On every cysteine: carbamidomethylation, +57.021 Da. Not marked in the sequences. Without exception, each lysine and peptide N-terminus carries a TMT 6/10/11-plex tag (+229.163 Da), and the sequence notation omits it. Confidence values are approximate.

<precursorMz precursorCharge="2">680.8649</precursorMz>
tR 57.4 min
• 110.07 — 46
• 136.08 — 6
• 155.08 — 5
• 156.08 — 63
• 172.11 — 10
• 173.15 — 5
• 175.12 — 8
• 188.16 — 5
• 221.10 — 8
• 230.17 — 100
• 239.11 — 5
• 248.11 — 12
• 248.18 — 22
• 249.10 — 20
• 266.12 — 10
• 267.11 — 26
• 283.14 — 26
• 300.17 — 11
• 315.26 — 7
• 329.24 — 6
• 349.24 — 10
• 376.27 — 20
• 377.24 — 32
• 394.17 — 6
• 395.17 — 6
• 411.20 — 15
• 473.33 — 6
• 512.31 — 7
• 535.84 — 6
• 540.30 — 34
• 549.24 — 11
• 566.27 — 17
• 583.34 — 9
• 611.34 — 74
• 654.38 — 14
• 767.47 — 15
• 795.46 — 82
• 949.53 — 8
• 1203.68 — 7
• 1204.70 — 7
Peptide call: FYAALPGQQH (99%)
PTMs: only the fixed ones | Chemical formula: C61[13C]4H94N15[15N]O16 | Precursor neutral mass: 1359.715 Da | Cleavage: one end was not made by the enzyme
Annotation:
cleaved tag: 230.17
b5: 795.46
b3: 611.34
y1: 156.08
Imm-H: 110.07
b2: 540.30
b1: 377.24
internal-PGQ: 283.14
y2-NH3: 267.11
y5: 566.27
a5: 767.47
internal-PGQQ: 411.20
y5-NH3: 549.24
a1: 349.24
y2-H2O: 266.12
a3: 583.34
b7: 949.53
a2: 512.31
y3-NH3: 395.17
Imm-Y: 136.08
internal-PG: 155.08

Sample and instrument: Organisms in this study: Homo sapiens and Mus musculus. The sample: method: TMT isobaric labelling, high pH reversed-phase fractionation, nanoLC-MS/MS DDA; fraction: fraction 3. Proteolytic enzyme: trypsin. Tandem mass spectra were obtained by HCD.